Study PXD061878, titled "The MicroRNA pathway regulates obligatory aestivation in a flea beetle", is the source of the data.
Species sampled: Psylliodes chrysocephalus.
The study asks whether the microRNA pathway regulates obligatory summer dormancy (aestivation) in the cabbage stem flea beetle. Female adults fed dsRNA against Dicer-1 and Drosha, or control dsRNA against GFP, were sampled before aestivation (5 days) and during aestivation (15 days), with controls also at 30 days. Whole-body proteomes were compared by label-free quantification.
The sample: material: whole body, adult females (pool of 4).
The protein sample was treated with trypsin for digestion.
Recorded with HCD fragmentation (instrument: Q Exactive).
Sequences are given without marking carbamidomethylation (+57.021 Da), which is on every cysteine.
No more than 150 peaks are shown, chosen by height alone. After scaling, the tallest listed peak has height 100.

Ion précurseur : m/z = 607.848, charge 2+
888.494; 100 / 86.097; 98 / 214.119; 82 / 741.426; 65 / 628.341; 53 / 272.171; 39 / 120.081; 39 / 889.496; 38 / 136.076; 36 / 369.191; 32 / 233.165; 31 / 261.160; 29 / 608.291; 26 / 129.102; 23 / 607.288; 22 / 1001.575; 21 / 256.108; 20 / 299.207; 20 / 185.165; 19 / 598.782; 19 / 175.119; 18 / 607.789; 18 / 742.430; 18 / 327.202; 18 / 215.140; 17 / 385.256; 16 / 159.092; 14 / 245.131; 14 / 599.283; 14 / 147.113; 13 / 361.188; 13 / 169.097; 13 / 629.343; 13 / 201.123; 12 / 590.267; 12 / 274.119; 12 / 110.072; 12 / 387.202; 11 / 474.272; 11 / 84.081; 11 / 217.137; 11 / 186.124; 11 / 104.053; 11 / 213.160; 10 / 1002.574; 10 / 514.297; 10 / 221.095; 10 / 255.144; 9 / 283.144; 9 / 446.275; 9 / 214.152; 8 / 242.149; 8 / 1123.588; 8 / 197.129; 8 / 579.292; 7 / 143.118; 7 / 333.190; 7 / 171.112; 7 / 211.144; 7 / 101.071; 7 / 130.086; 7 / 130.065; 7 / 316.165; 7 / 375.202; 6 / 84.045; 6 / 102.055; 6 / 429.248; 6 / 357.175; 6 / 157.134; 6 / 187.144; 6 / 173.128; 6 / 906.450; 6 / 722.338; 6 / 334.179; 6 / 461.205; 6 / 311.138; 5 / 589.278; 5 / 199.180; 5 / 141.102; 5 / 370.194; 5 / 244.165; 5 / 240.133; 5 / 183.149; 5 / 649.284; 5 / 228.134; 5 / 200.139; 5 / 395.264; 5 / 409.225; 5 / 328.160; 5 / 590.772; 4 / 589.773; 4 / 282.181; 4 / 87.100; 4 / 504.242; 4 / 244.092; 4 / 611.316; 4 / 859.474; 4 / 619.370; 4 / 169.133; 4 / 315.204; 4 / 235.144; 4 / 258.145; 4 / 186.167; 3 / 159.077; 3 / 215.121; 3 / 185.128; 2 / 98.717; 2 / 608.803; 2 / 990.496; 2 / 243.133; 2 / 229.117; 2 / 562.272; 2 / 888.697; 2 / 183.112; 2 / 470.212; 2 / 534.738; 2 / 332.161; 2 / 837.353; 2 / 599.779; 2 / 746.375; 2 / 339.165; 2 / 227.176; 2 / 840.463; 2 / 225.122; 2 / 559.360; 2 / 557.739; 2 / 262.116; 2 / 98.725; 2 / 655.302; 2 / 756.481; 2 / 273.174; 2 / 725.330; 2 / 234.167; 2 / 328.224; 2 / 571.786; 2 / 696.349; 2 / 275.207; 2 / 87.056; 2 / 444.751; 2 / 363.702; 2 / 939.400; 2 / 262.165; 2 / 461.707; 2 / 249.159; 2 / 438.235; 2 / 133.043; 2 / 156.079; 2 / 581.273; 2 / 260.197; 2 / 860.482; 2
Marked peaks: imm(E-H2O) at 84.05; imm(L/I) at 86.10; a2 at 87.06; imm(L/I) isotope at 87.10; imm(E) at 102.06; imm(F) at 120.08; y1 at 175.12; IP-CO internal at 183.15; VI-CO internal at 185.17; a3 at 186.12; VI-CO internal isotope at 186.17; IN-CO internal at 200.14; IP internal at 211.14; VI internal at 213.16; b3 at 214.12; b3 isotope at 215.12; EI-CO internal at 215.14; EI-H2O internal at 225.12; IN internal at 228.13; IF-CO internal at 233.17; IF-CO internal isotope at 234.17; EI internal at 243.13; NE internal at 244.09; y2-NH3 at 255.14; IF internal at 261.16; IF internal isotope at 262.17; y2 at 272.17; y2 isotope at 273.17; a4 at 299.21; b4 at 327.20; INE-H2O internal at 339.17; INE internal at 357.18; FIN internal at 375.20; y3 at 385.26; y7++ at 444.75; a5 at 446.28; b5 at 474.27; FINE internal at 504.24; y4 at 514.30; y5-NH3 at 611.32; y5 at 628.34; y5 isotope at 629.34; y6 at 741.43; y6 isotope at 742.43; y7 at 888.49; y7 isotope at 889.50; y8 at 1001.58; y8 isotope at 1002.57
Suggested sequence: GGVIFINEIPR (prob. 0.65); or GGVIFLNEIPR (prob. 0.30)
The I/L forms fit the peaks equally well.
Observed mass: 1213.681 Da